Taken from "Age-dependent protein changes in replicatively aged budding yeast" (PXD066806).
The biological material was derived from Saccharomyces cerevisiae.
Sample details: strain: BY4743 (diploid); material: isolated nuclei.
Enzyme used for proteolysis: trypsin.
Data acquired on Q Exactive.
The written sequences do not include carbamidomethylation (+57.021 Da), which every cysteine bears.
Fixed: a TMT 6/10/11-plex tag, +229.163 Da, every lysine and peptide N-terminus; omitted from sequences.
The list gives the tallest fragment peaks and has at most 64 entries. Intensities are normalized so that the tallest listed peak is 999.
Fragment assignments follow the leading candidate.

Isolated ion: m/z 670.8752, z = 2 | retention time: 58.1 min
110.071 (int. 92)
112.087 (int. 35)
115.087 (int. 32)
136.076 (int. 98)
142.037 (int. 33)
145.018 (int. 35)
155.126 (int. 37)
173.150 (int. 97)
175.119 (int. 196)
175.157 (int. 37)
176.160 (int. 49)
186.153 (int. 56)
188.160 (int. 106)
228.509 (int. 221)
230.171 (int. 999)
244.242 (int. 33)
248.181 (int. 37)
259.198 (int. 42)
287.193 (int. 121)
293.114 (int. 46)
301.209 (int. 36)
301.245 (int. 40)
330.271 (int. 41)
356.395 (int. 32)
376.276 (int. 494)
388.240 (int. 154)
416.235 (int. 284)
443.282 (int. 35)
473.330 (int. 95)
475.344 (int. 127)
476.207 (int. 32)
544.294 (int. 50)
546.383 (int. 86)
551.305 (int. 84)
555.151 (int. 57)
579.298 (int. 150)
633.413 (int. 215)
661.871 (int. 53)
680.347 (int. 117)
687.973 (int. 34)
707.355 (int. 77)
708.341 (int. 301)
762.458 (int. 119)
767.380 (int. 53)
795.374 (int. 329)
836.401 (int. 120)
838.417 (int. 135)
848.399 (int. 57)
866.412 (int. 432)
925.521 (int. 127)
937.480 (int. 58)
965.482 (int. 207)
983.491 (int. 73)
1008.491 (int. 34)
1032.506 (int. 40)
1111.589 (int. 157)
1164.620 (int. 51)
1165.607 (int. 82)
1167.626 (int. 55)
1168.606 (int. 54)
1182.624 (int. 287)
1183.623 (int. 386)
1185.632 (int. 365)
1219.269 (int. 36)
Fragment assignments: 376.276 = y1 +K, 475.344 = y2 +V, 546.383 = y3 +A, 633.413 = y4 +S, 762.458 = y5 +E, 925.521 = y6 +Y, 287.193 = b1 +G, 416.235 = b2 +E, 579.298 = b3 +Y, 708.341 = b4 +E, 795.374 = b5 +S, 866.412 = b6 +A, 965.482 = b7 +V, 848.399 = b6-H2O, 259.198 = a1, 388.240 = a2, 551.305 = a3, 680.347 = a4, 767.380 = a5, 838.417 = a6, 937.480 = a7, 661.871 = p-H2O²⁺, 293.114 = internal EY, 136.076 = imm(Y), 230.171 = tag ion
Likeliest peptide: GEYESAVK (prob. 99%)
Chemical formula: C54[13C]8H99N11[15N]2O19; Backbone bonds with an ion: 7 of 7; Source protein: 26S proteasome regulatory subunit RPN2 (RPN2, P32565); Taxon: Saccharomyces cerevisiae; Measured neutral mass: 1339.736 Da; Stretches of unproven order: none